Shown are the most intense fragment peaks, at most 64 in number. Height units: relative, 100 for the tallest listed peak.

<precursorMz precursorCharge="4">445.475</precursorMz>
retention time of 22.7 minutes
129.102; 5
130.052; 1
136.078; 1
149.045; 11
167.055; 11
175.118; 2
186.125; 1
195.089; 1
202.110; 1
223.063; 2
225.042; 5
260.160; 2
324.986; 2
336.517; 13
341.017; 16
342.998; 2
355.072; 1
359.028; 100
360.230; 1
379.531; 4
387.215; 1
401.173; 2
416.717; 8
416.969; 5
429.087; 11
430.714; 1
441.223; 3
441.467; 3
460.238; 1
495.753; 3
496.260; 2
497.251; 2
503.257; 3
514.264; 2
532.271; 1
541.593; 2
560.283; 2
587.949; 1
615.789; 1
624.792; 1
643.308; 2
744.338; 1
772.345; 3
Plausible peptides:
1. DRELEEYRREVER - 99%
Modifications: none; Chemical formula: C73H119N25O27; Monoisotopic mass: 1777.8707 Da; Bonds covered: 8 of 12; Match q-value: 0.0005; Protein match: Alpha-adducin (ADD1, P35611); Protein positions: 569-581; Taxon: Homo sapiens; Observed mass: 1777.871 Da; Residues the ladder does not order: Y7-R9, E10-E12
Interpreted peaks: 175.118 is y_1, 532.271 is y_4, 336.517 is y_7³⁺, 379.531 is y_8³⁺, 460.238 is y_10³⁺, 503.257 is y_11³⁺, 416.717 is y_12⁴⁺, 401.173 is b_3, 514.264 is b_4, 643.308 is b_5, 772.345 is b_6, 495.753 is y_7-NH3²⁺, 560.283 is y_8-NH3²⁺, 624.792 is y_9-NH3²⁺, 615.789 is b_9-NH3²⁺, 441.223 is parent-NH3⁴⁺, 136.078 is imm. Y, 416.969 is y_12⁴⁺+i

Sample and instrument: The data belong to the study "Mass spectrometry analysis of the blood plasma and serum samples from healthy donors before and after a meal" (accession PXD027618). Sample organism: Homo sapiens. Recorded for this sample: material: blood serum; clinical group: healthy; extract: endogenous peptides (below 10 kDa ultrafiltrate, C18 desalted). Note that the peptides were measured with no protease digestion. Spectra were acquired on Q Exactive HF.